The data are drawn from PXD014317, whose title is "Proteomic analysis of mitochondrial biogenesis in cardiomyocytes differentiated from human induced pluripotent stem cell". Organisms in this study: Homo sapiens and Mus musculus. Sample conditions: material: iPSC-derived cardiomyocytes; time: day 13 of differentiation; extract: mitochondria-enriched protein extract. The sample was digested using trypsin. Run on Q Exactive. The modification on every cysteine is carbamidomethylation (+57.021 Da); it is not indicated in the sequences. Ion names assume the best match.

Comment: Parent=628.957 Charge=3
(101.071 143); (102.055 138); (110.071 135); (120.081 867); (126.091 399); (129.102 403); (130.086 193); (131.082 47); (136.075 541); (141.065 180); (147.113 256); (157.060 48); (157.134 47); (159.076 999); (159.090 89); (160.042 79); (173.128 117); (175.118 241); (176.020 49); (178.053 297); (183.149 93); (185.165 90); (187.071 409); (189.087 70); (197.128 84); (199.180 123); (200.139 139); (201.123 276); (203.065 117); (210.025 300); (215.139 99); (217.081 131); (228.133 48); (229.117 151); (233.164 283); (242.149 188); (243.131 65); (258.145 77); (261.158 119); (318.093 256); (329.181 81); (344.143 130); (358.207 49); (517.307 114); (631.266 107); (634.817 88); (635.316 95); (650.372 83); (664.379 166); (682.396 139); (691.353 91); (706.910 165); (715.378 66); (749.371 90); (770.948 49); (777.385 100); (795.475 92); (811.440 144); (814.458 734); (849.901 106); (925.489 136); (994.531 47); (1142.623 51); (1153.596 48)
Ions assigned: 147.11 -> y1 +K; 517.31 -> y4 +NQK; 664.38 -> y5 +F; 811.44 -> y6 +F; 925.49 -> y7 +N; 1153.60 -> y9 +DL; 634.82 -> y10++ +D; 691.35 -> y11++ +L; 849.90 -> y14++ +SDD; 187.07 -> b2 +DA; 129.10 -> y1-H2O; 130.09 -> y1-NH3; 159.08 -> a2; 318.09 -> int(SDD); 344.14 -> int(DDL); 101.07 -> imm. Q; 120.08 -> imm. F; 635.32 -> y10++ iso1
First choice: DASDDLDDLNFFNQKK (99%)
Mods: none
Calculated mass: 1883.8537 Da
Explained intensity: 41%
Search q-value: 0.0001
Neutral mass: 1883.849 Da